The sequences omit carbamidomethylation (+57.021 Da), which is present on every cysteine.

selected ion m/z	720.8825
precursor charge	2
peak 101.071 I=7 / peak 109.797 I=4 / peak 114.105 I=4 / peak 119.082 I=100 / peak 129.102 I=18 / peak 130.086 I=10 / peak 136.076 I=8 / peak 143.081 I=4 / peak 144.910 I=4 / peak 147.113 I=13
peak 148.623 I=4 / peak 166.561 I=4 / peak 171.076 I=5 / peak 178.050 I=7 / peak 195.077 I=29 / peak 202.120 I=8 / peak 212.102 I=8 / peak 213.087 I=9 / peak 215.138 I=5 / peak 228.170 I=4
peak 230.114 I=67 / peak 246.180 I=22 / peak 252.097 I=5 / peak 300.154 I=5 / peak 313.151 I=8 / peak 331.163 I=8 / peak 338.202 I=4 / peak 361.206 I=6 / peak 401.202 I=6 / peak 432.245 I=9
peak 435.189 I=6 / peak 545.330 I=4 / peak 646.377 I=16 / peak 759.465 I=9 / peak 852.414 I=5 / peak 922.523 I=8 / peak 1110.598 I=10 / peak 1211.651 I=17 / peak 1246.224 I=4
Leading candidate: TQTSTYITLADVK, 99%
Neutral mass: 1439.750 Da; Cleavage: one end was not made by the enzyme; Order taken from the database: T1-Q2, S4-T5
Ion assignments:
147.113 y(1)
246.180 y(2)
361.206 y(3)
432.245 y(4)
545.330 y(5)
646.377 y(6)
759.465 y(7)
922.523 y(8)
1110.598 y(10)
1211.651 y(11)
230.114 b(2)
331.163 b(3)
129.102 y(1)-H2O
130.086 y(1)-NH3
228.170 y(2)-H2O
212.102 b(2)-H2O
213.087 b(2)-NH3
313.151 b(3)-H2O
202.120 a(2)
215.138 IT internal
300.154 LAD internal
401.202 TLAD internal
101.071 imm. Q
136.076 imm. Y

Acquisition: Sampled organism(s): Cupriavidus necator H16. The proteins had been digested by trypsin. The instrument was Q Exactive HF. Peaks come from MaxQuant's processed lists, in which most multiply charged fragments are given as 1+.